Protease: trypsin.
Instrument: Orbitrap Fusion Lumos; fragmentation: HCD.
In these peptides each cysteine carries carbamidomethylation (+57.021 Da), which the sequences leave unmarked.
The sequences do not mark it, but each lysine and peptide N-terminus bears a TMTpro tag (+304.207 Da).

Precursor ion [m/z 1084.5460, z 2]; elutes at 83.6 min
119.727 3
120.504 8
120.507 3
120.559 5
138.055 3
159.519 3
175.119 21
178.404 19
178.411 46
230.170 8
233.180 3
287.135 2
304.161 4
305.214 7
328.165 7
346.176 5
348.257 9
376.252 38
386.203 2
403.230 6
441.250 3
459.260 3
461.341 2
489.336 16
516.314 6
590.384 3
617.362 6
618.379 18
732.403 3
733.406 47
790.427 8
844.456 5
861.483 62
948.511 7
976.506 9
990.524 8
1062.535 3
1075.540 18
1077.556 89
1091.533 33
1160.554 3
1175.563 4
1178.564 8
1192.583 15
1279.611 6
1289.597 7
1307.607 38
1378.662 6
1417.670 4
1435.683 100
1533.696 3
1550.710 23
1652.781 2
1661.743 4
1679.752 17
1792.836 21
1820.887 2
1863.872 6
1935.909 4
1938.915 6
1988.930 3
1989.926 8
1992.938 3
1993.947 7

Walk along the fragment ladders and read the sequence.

The neutral mass calculated from the precursor m/z 1084.5460 and charge 2+ is 2167.077 Da.

The y-ion series, read from the C-terminus, with a start of 19.018 (water plus a proton):
y1 175.119: +156.101 = R
y2 304.161: +129.042 = E
y3 403.230: +99.069 = V
y4 516.314: +113.084 = L/I
y5 617.362: +101.048 = T
y7 861.483: +244.121 = perhaps F + P, or L/I + M (order unknown)
y8 990.524: +129.041 = E
y9 1077.556: +87.032 = S
y10 1192.583: +115.027 = D
y11 1378.662: +186.079 = W
y12 1435.683: +57.021 = G
y13 1550.710: +115.027 = D
y14 1679.752: +129.042 = E
y15 1792.836: +113.084 = L/I
Final y -> MH+: 375.25 = A with the terminal +304.21

b ladder from the N-terminus, baseline proton = 1.007:
b1 376.252: +375.245 = A with the terminal +304.21
b2 489.336: +113.084 = L/I
b3 618.379: +129.043 = E
b4 733.406: +115.027 = D
b5 790.427: +57.021 = G
b6 976.506: +186.079 = W
b7 1091.533: +115.027 = D
b8 1178.564: +87.031 = S
b9 1307.607: +129.043 = E
b 1652.781: +345.174 = a gap that this step does not resolve

That gives ALEDGWDSE(244.121 Da)TLVER; these steps do not settle the rest. Leu and Ile weigh the same, so both are written L.

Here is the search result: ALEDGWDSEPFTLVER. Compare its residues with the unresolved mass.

- PF: calculated 244.121, observed 244.121
Whole peptide: calculated 2167.076 Da, measured 2167.077.

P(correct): 99%
Peak labels: y12 = 1435.683; y9 = 1077.556; y7 = 861.483; b4 = 733.406; b9 = 1307.607; b1 = 376.252; b7 = 1091.533; y13 = 1550.710; y1 = 175.119; y15 = 1792.836; parent-H2O²⁺ = 1075.540; b3 = 618.379; y14 = 1679.752; b2 = 489.336; y10 = 1192.583; a1 = 348.257; b6 = 976.506; b5 = 790.427; y8 = 990.524; b8 = 1178.564; b9-H2O = 1289.597; whole tag = 305.214; a6 = 948.511; internal PFT-H2O = 328.165; y3 = 403.230; y4 = 516.314; y11 = 1378.662; a9 = 1279.611; y5 = 617.362; y7-NH3 = 844.456; internal PFT = 346.176; y2 = 304.161; y14-H2O = 1661.743; y12-H2O = 1417.670; y10-NH3 = 1175.563; a3 = 590.384; b8-H2O = 1160.554; internal PFTL = 459.260; y2-NH3 = 287.135; a2 = 461.341; y3-NH3 = 386.203; b12 = 1652.781